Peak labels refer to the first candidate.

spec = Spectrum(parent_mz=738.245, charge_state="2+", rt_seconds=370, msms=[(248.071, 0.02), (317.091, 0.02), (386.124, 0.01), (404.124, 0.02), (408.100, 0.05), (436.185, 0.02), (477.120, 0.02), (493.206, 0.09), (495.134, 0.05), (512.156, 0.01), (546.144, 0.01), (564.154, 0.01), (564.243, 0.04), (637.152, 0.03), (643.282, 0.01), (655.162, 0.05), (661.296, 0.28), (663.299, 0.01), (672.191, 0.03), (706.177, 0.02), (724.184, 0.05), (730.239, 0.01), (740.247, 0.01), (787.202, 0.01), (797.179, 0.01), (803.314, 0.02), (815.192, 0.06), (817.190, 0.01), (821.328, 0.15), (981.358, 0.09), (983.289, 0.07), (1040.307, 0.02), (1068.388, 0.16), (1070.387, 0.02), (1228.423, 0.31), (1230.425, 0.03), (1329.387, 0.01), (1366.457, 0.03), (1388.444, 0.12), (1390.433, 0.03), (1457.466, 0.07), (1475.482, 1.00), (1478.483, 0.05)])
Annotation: 436.185 [y3]; 493.206 [y4]; 564.243 [y5]; 661.296 [y6]; 821.328 [y7]; 981.358 [y8]; 1068.388 [y9]; 1228.423 [y10]; 1388.444 [y11]; 248.071 [b2]; 408.100 [b3]; 495.134 [b4]; 655.162 [b5]; 815.192 [b6]; 983.289 [b8]; 1040.307 [b9]; 1329.387 [b11]; 643.282 [y6-H2O]; 803.314 [y7-H2O]; 477.120 [b4-H2O]; 637.152 [b5-H2O]; 797.179 [b6-H2O]; 787.202 [a6]; 1475.482 [precursor]
Top hit: SC(cam)C(cam)SC(cam)C(cam)PAGC(cam)EK
Reliability: 99%
Chemical formula: C52H86N18O22S5
Explained intensity: 85%
Cleavages seen: 10 of 11
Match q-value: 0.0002
Organism: Mus musculus
Measured neutral mass: 1474.475 Da
Residues the ladder does not order: C10-E11

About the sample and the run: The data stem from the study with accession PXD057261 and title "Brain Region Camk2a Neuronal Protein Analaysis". Organism: Mus musculus. Experimental condition: extract: BONCAT-labelled protein enrichment (DBCO beads). Protein cleavage by trypsin. The peptides were measured on timsTOF Pro.